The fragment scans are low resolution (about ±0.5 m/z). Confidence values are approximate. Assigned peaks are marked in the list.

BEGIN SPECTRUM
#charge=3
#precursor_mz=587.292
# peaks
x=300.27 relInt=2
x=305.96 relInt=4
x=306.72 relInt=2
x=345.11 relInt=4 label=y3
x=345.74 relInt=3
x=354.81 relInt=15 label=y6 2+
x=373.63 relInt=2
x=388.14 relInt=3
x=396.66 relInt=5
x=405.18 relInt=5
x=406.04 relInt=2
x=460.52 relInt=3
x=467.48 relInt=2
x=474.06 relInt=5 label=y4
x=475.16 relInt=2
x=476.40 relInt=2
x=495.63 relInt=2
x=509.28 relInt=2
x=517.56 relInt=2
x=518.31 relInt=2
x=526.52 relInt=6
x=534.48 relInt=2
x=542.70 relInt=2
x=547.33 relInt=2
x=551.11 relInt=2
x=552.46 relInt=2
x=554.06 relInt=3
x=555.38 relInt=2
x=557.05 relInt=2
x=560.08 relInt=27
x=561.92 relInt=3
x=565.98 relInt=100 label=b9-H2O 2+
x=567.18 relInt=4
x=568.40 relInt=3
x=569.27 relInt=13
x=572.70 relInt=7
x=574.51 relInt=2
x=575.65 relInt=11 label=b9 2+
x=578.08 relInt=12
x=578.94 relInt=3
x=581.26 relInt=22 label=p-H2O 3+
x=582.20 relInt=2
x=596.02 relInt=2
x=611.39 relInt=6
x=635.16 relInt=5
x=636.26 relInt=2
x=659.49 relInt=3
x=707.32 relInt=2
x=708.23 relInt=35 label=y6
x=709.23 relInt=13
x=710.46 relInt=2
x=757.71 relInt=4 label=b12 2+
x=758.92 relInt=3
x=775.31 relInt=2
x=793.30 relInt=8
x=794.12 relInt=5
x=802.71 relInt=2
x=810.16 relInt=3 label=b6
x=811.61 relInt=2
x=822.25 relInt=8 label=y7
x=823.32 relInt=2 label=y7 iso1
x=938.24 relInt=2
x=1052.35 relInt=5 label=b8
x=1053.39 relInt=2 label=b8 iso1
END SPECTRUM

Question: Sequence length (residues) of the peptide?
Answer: 14 amino acid residues.

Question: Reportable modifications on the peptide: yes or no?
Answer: Yes, the peptide bears a TMT 6/10/11-plex tag on the N-terminus and oxidation on M5.

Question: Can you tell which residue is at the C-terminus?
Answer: Arginine, R.

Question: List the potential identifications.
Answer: (tmt)-TSGSM(ox)TQNPHEVAR (secure, 99%)

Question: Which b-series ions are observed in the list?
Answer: b6, b8, b9 and b12.

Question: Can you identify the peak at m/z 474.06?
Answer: At m/z 474.06 the ion is y4, which denotes the last 4 residues (EVAR), charge 1+.